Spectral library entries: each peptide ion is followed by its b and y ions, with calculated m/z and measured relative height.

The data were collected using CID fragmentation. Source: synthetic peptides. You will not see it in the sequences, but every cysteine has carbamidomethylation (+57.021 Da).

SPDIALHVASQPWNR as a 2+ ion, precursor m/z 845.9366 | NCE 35
1516.754, int 5 <b14>
1402.711, int 4 <b13>
1391.754, int 2 <y12>
1278.670, int 22 <y11>
1216.632, int 2 <b12>
1207.633, int 31 <y10>
1119.579, int 40 <b11>
1094.549, int 92 <y9>
991.521, int 15 <b10>
957.490, int 71 <y8>
904.489, int 28 <b9>
858.422, int 100 <y7>
833.452, int 60 <b8>
802.421, int 12 <y14++>
787.385, int 57 <y6>
758.881, int 18 <b14++>
753.894, int 40 <y13++>
734.383, int 33 <b7>
700.353, int 23 <y5>
696.381, int 54 <y12++>
639.839, int 6 <y11++>
608.820, int 3 <b12++>
604.320, int 5 <y10++>
597.324, int 16 <b6>
572.294, int 93 <y4>
560.293, int 1 <b11++>
547.778, int 8 <y9++>
484.240, int 12 <b5>
475.241, int 3 <y3>
417.229, int 2 <b8++>
413.203, int 7 <b4>
367.695, int 2 <b7++>
300.119, int 10 <b3>
289.162, int 1 <y2>

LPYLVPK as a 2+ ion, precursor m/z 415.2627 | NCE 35
716.434, int 23 <y6>
683.413, int 1 <b6>
619.381, int 27 <y5>
586.360, int 6 <b5>
487.292, int 2 <b4>
456.318, int 5 <y4>
374.207, int 3 <b3>
358.721, int 100 <y6++>
343.234, int 4 <y3>
310.194, int 6 <y5++>
244.166, int 7 <y2>
211.144, int 7 <b2>

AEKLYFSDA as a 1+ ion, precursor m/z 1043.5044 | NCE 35
972.467, int 7 <y8>
954.457, int 100 <b8>
843.425, int 34 <y7>
839.430, int 44 <b7>
752.398, int 92 <b6>
715.330, int 10 <y6>
605.329, int 54 <b5>
602.246, int 7 <y5>
442.266, int 25 <b4>
439.182, int 3 <y4>
329.182, int 3 <b3>

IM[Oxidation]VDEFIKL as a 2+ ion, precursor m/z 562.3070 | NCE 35
1010.523, int 12 <y8>
992.512, int 6 <b8>
864.417, int 100 <b7>
863.487, int 90 <y7>
764.419, int 24 <y6>
751.333, int 15 <b6>
649.392, int 9 <y5>
604.265, int 6 <b5>
520.349, int 8 <y4>
505.765, int 23 <y8++>
496.760, int 8 <b8++>
475.222, int 10 <b4>
432.247, int 2 <y7++>
373.281, int 4 <y3>
360.195, int 8 <b3>
261.127, int 27 <b2>
260.197, int 28 <y2>

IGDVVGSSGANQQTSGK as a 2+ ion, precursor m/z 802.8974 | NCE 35
1458.682, int 1 <b16>
1401.661, int 3 <b15>
1314.628, int 5 <b14>
1220.587, int 30 <y13>
1213.581, int 6 <b13>
1121.518, int 100 <y12>
1085.522, int 7 <b12>
1064.497, int 22 <y11>
977.465, int 29 <y10>
957.464, int 3 <b11>
890.433, int 38 <y9>
843.421, int 5 <b10>
833.411, int 9 <y8>
772.384, int 3 <b9>
762.374, int 17 <y7>
746.355, int 2 <y16++>
715.362, int 6 <b8>
660.331, int 5 <y14++>
648.331, int 6 <y6>
628.330, int 4 <b7>
610.797, int 10 <y13++>
541.298, int 4 <b6>
520.273, int 6 <y5>
484.277, int 17 <b5>
392.214, int 8 <y4>
385.208, int 8 <b4>
291.166, int 5 <y3>
286.140, int 6 <b3>

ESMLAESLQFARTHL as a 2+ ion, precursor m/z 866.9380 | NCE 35
1464.715, int 19 <b13>
1385.754, int 2 <y12>
1363.667, int 19 <b12>
1272.670, int 25 <y11>
1207.566, int 4 <b11>
1201.632, int 29 <y10>
1136.529, int 9 <b10>
1072.590, int 39 <y9>
989.461, int 8 <b9>
985.558, int 16 <y8>
872.474, int 13 <y7>
802.417, int 39 <y14++>
801.391, int 100 <b14++>
758.901, int 10 <y13++>
748.318, int 6 <b7>
744.415, int 47 <y6>
732.861, int 14 <b13++>
693.380, int 15 <y12++>
682.337, int 5 <b12++>
661.286, int 5 <b6>
636.838, int 11 <y11++>
601.320, int 7 <y10++>
597.347, int 31 <y5>
536.799, int 3 <y9++>
532.244, int 4 <b5>
526.310, int 28 <y4>
493.283, int 1 <y8++>
461.206, int 2 <b4>
370.208, int 8 <y3>
348.122, int 4 <b3>
269.161, int 5 <y2>